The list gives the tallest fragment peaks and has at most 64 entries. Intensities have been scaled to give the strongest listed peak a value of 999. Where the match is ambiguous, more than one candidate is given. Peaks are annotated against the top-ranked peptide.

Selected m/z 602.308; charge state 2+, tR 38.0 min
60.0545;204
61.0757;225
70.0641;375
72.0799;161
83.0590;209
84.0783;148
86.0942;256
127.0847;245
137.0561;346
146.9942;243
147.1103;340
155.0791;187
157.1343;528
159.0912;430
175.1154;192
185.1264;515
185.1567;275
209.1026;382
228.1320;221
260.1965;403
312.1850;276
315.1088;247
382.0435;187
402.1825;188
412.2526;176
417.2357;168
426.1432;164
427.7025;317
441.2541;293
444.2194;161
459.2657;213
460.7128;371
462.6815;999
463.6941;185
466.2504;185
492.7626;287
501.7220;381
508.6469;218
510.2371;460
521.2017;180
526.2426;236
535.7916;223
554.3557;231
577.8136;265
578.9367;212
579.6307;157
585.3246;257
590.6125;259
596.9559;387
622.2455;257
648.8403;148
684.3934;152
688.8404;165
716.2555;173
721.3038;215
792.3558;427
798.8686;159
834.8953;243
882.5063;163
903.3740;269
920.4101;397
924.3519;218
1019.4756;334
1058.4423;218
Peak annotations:
mz,ion
521.2017,y4
622.2455,y5 +T
721.3038,y6 +V
792.3558,y7 +A
920.4101,y8 +Q
460.7128,y8 2+
1019.4756,y9 +V
510.2371,y9 2+
185.1264,b2 +AI
412.2526,b4 +VQ
535.7916,b10 2+
903.3740,y8-NH3
501.7220,y9-NH3 2+
157.1343,a2
72.0799,immonium V
86.0942,immonium L/I
Peptide call: AIVQAVTHYSD, probability 0.99
Modifications: none
Formula: C53H82N14O18
Calculated monoisotopic mass: 1202.5932 Da
Share of listed intensity explained: 30%
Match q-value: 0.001
Source protein: pyridoxal 5'-phosphate synthase (glutamine hydrolyzing) (L484_022003, W9RXB1)
Residues: 267-277
Residues whose order the peaks leave open: A1-I2, H8-S10

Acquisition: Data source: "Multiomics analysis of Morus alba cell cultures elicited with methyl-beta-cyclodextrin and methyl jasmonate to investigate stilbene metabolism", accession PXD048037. Source organism: Morus alba. Sample conditions: material: suspension culture cells; extract: total protein, phenol extraction, tryptic digest; time: 24 h. Digested with trypsin. The measurements used 6550 iFunnel Q-TOF LC/MS as the mass spectrometer and CID for fragmentation.